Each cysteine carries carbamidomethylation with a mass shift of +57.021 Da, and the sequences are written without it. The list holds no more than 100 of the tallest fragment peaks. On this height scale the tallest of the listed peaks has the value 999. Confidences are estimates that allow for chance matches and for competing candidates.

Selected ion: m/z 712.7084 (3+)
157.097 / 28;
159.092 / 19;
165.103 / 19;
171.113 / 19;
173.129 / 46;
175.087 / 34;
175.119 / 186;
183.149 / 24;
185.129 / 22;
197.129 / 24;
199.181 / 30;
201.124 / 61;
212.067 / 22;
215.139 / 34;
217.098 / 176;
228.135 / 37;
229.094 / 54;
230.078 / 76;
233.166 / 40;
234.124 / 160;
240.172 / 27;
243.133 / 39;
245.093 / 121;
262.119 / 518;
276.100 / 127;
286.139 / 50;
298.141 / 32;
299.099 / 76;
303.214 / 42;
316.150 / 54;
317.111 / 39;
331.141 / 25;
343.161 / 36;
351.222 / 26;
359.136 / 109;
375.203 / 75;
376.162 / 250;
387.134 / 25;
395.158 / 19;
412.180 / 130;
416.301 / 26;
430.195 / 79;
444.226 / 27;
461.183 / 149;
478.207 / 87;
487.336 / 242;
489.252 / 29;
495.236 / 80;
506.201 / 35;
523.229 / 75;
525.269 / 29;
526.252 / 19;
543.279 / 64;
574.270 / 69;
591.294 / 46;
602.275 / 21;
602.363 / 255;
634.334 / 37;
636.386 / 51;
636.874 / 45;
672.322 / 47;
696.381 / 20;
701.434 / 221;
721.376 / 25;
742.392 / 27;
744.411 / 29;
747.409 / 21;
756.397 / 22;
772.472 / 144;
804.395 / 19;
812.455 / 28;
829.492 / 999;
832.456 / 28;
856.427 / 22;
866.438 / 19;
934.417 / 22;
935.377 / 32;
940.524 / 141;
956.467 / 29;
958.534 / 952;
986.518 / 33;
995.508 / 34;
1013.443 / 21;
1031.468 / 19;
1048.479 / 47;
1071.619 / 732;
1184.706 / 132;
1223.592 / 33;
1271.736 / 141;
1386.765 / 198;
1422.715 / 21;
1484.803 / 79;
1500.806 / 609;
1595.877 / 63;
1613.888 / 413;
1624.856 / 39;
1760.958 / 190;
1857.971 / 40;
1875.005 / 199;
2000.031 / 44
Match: FNNFINDSLLEGAVDALKR
Confidence in the match: firm
Molecular formula: C95H150N26O30
Calculated monoisotopic mass: 2135.1011 Da
Mass error: +1.1 ppm
Explained intensity: 80%
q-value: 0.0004
Stretches of unproven order: F1-N2
Assignments: 171.113 [internal AV]; 173.129 [internal SL-28]; 175.119 [y1]; 185.129 [internal AL]; 201.124 [internal SL]; 215.139 [internal LE-28]; 228.135 [internal IN]; 229.094 [internal NN]; 230.078 [internal ND]; 234.124 [a2]; 243.133 [internal LE]; 245.093 [b2-17]; 262.119 [b2]; 286.139 [internal AVD]; 298.141 [internal DSL-18]; 299.099 [internal NDS-18]; 303.214 [y2]; 316.150 [internal DSL]; 317.111 [internal NDS]; 343.161 [internal IND]; 351.222 [y6^2]; 359.136 [b3-17]; 375.203 [internal NFI]; 376.162 [b3]; 416.301 [y3]; 430.195 [internal INDS]; 487.336 [y4]; 495.236 [a4]; 506.201 [b4-17]; 523.229 [b4]; 602.363 [y5]; 701.434 [y6]; 742.392 [y14-17^2]; 772.472 [y7]; 829.492 [y8]; 934.417 [b8-18]; 940.524 [y9-18]; 958.534 [y9]; 986.518 [y18-17^2]; 1048.479 [b9-17]; 1071.619 [y10]; 1184.706 [y11]; 1271.736 [y12]; 1386.765 [y13]; 1500.806 [y14]; 1595.877 [y15-18]; 1613.888 [y15]; 1760.958 [y16]; 1857.971 [y17-17]; 1875.005 [y17]

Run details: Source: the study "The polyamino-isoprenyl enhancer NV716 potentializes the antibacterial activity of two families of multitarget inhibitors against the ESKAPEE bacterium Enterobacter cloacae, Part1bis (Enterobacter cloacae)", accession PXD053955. Taxon: Enterobacter cloacae. The sample: strain: ATCC 23355; material: cell lysate; extract: streptavidin enrichment of click-labelled proteins. Digest: trypsin. Instrument used: Q Exactive Plus. The peak lists were processed by MaxQuant, which moves fragments of known charge to their 1+ m/z.